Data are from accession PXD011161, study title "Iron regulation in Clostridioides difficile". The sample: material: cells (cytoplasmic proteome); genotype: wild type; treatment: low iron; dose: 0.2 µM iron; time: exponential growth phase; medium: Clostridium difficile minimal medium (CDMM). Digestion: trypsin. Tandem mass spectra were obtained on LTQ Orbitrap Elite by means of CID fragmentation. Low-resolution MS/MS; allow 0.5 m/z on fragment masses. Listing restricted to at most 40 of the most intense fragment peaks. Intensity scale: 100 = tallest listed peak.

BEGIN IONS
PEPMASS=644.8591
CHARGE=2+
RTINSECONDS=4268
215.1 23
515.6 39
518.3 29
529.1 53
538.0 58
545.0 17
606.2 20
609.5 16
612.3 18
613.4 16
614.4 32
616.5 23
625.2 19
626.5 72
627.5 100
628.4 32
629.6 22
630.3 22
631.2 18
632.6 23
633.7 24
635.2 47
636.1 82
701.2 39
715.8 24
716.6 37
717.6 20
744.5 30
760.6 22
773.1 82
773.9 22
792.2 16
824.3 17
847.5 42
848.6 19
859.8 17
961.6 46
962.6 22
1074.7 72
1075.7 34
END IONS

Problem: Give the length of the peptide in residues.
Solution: Peptide length = 11 residues.

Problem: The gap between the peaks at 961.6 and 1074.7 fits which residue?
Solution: With a residue mass of 113.1, leucine or isoleucine (L/I) matches the gap of 113.1.

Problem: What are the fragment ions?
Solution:
b2 215.1
y4 518.3
y9^2 538.0
y5-17 630.3
p-18^2 636.1
y6 760.6
y7 847.5
y7 isotope 848.6
y8 961.6
y8 isotope 962.6
y9 1074.7
y9 isotope 1075.7

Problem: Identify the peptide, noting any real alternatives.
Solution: TILNSIEEITR
Match probability: 99%

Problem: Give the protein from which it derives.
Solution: Ferrous iron transport protein B (feoB1, A0AAX3GWW5), residues 222 to 232; it is shared, with other genes numbering 2.

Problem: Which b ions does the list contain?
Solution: b2.